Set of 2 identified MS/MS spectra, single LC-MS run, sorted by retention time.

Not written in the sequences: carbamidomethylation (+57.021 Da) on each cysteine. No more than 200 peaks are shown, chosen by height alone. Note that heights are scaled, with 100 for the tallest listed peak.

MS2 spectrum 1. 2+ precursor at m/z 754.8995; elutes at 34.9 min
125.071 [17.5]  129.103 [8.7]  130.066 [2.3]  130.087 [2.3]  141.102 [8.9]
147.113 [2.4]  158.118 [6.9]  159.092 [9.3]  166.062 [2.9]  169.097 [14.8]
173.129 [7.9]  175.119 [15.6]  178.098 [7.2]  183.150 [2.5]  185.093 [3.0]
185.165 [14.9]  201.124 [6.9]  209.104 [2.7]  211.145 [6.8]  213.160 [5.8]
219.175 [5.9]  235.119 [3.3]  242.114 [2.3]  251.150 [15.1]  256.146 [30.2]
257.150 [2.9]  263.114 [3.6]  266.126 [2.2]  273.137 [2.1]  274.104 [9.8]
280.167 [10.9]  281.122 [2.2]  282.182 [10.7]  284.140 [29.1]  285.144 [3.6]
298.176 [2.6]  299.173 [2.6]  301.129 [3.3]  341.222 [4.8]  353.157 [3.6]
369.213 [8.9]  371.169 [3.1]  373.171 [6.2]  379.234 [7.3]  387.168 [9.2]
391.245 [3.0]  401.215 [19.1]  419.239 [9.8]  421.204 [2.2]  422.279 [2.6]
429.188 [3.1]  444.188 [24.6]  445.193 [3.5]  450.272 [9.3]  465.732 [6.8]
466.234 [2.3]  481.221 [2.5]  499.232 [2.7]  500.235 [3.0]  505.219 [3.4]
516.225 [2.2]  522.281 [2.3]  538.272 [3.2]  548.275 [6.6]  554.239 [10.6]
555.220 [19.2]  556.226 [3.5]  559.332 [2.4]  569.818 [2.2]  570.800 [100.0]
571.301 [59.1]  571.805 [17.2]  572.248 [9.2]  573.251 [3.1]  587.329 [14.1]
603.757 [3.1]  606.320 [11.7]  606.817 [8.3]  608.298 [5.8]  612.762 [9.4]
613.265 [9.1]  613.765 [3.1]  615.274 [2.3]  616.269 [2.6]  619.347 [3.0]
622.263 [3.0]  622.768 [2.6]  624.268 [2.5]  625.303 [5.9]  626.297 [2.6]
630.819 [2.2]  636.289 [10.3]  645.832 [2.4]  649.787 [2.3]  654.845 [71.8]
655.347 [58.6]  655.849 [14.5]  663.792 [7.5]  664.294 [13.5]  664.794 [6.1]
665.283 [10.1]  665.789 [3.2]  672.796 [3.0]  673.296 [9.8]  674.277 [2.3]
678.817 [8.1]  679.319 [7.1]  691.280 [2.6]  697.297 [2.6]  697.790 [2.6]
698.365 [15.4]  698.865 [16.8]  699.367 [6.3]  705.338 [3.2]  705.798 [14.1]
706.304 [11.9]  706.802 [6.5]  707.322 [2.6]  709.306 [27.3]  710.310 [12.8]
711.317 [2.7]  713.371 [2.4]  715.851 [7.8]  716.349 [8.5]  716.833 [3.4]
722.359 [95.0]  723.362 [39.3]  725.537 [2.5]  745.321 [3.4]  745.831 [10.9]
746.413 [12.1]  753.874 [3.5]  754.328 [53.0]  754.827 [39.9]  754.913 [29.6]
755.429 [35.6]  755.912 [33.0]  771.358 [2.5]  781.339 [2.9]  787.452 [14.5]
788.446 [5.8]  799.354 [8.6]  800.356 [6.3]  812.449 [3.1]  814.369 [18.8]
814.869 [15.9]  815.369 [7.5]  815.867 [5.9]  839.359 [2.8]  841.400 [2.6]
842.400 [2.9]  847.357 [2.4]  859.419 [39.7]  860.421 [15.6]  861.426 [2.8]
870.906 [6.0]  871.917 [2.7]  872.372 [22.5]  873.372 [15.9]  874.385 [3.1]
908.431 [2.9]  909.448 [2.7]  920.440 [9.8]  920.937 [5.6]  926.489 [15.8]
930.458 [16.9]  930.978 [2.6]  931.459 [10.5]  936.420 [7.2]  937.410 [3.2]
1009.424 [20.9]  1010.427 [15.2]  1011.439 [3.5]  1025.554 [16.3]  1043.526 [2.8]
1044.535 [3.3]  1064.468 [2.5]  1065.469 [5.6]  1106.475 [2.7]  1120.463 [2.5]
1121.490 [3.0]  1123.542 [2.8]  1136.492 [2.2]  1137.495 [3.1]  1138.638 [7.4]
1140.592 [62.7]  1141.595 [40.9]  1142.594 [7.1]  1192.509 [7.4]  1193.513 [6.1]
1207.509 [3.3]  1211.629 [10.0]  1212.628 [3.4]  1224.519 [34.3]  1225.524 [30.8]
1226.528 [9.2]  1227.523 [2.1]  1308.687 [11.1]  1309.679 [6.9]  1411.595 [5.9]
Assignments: 141.102: int(PA-CO); 169.097: int(PA); 173.129: a2; 175.119: y1; 183.150: int(PL-CO); 185.093: int(SP); 201.124: b2; 209.104: int(AH); 211.145: int(PL); 235.119: int(HP); 280.167: b3-H2O; 282.182: int(APL); 298.176: b3; 341.222: a4; 369.213: b4; 379.234: int(PAPL); 401.215: y3; 419.239: int(PLAH); 421.204: y7-H2O 2+; 450.272: int(PAPLA); 465.732: y8 2+; 466.234: y8 2+ iso1; 538.272: y4; 570.800: y10 2+; 571.301: y10 2+ iso1; 571.805: y10 2+ iso2; 587.329: int(PAPLAH); 606.320: y11 2+; 606.817: y11 2+ iso1; 625.303: y5; 654.845: y12 2+; 655.347: y12 2+ iso1; 655.849: y12 2+ iso2; 698.365: y13 2+; 698.865: y13 2+ iso1; 699.367: y13 2+ iso2; 705.338: y6-NH3; 722.359: y6; 723.362: y6 iso1; 787.452: b8; 841.400: y7-H2O; 859.419: y7; 860.421: y7 iso1; 861.426: y7 iso2; 930.458: y8; 931.459: y8 iso1; 1140.592: y10; 1141.595: y10 iso1; 1142.594: y10 iso2; 1211.629: y11; 1212.628: y11 iso1; 1308.687: y12
Possible sequences:
- LSPAPLAHPSHPER [near certain]
Modifications: none
Bonds covered: 11 of 13
Neutral mass: 1507.784 Da
Order not fixed by the main ion series: P5-L6, P12-E13

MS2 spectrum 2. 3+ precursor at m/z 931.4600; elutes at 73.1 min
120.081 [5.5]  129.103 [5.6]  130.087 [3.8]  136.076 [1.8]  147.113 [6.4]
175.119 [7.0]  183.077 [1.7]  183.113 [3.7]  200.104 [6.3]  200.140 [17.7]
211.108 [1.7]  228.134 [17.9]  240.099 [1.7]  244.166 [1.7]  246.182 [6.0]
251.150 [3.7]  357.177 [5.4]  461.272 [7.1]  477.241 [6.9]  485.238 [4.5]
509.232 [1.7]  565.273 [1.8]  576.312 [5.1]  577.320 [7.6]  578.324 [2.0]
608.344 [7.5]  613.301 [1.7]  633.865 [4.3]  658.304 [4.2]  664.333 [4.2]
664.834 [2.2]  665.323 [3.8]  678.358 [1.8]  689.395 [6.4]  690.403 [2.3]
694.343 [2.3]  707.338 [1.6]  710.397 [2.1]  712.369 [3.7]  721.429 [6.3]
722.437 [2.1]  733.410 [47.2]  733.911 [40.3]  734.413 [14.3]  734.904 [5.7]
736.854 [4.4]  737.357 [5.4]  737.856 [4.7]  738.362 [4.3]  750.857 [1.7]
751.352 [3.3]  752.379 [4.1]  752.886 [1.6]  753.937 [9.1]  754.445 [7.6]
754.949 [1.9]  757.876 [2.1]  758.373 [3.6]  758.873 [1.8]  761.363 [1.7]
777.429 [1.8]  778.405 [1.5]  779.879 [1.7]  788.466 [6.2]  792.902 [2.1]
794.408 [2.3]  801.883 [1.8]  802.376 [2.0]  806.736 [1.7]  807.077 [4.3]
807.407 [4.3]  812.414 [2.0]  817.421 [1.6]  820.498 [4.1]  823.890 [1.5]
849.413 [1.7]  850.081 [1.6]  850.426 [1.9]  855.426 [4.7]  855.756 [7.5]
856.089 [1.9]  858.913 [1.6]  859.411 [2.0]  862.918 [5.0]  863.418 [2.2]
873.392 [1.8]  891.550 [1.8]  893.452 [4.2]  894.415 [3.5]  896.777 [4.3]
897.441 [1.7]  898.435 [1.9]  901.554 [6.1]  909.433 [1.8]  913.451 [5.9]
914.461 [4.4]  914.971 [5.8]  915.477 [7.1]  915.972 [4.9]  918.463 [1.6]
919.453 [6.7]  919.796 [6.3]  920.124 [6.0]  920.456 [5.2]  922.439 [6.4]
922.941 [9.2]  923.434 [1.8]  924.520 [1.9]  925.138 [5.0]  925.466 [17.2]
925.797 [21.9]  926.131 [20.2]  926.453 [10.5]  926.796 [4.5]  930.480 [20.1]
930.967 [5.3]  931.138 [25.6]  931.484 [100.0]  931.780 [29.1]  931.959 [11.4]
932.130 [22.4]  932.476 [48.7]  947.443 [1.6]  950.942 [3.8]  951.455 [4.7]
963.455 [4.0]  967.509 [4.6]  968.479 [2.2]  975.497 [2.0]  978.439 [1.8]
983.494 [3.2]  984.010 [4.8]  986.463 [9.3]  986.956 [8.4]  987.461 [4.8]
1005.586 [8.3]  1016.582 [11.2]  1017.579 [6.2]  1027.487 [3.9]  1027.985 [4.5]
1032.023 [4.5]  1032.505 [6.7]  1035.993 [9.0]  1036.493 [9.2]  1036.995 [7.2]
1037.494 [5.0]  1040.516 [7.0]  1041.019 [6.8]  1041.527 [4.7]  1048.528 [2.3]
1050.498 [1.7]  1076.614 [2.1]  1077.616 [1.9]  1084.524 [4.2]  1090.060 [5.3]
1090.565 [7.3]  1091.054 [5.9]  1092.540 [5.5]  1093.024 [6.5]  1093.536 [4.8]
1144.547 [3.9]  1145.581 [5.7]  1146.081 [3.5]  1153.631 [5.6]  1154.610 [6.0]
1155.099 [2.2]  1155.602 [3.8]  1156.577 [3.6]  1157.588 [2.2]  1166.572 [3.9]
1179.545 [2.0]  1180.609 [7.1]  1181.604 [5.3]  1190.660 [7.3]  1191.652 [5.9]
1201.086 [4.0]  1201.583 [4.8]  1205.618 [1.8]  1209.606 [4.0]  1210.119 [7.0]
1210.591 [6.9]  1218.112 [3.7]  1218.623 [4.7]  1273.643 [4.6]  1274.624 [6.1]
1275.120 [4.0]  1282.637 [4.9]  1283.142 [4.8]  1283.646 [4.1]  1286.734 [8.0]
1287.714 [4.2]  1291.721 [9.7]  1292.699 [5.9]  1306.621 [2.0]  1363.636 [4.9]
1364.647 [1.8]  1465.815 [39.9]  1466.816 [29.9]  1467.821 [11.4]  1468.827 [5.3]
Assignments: 120.081: imm F; 129.103: y1-H2O; 130.087: y1-NH3; 147.113: y1; 200.140: a2; 211.108: b2-NH3; 228.134: b2; 246.182: y2; 357.177: b3; 461.272: y4; 485.238: b4; 608.344: y5; 613.301: b5; 694.343: b6-H2O; 712.369: b6; 721.429: y6; 722.437: y6 iso1; 750.857: b13 2+; 751.352: b13 2+ iso1; 812.414: y22 3+; 820.498: y7; 855.426: y23 3+; 855.756: y23 3+ iso1; 856.089: y23 3+ iso2; 914.971: y17 2+; 915.477: y17 2+ iso1; 915.972: y17 2+ iso2; 925.138: precursor-H2O 3+; 925.466: precursor-NH3 3+; 925.797: precursor-NH3 3+ iso1; 926.131: precursor-NH3 3+ iso2; 931.138: precursor 3+; 950.942: b17 2+; 963.455: b8; 983.494: y18 2+; 986.463: b18 2+; 986.956: b18 2+ iso1; 987.461: b18 2+ iso2; 1005.586: y9; 1027.487: b19-NH3 2+; 1027.985: b19-NH3 2+ iso1; 1032.023: y19-NH3 2+; 1032.505: b9-H2O; 1035.993: b19 2+; 1036.493: b19 2+ iso1; 1036.995: b19 2+ iso2; 1037.494: b19 2+ iso3; 1040.516: y19 2+; 1041.019: y19 2+ iso1; 1041.527: y19 2+ iso2; 1050.498: b9; 1076.614: y10; 1077.616: y10 iso1; 1090.060: y20 2+; 1090.565: y20 2+ iso1; 1092.540: b20 2+; 1145.581: y21-NH3 2+; 1146.081: y21-NH3 2+ iso1; 1190.660: y11; 1201.086: b22-NH3 2+; 1201.583: b22-NH3 2+ iso1; 1209.606: y22-NH3 2+; 1218.112: y22 2+; 1218.623: y22 2+ iso1; 1273.643: y23-H2O 2+; 1282.637: y23 2+; 1283.142: y23 2+ iso1; 1283.646: y23 2+ iso2; 1291.721: y12; 1306.621: b11; 1363.636: b12; 1364.647: b12 iso1
Possible sequences:
- NLEQQVNHSQQGHTNANAVLFSQVK isolated at M+1 [very likely]
Modifications: none
Bonds covered: 21 of 24
Neutral mass: 2791.358 Da (M+1 peak)
Order not fixed by the main ion series: N1-L2, S22-Q23

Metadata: Material from Homo sapiens was analysed. Conditions of this sample: run type: fraction series; strain: HEK293; material: cells; dose: 250 µg peptide; fraction: 06. The peptides result from digestion with trypsin. Tandem mass spectra were obtained by HCD.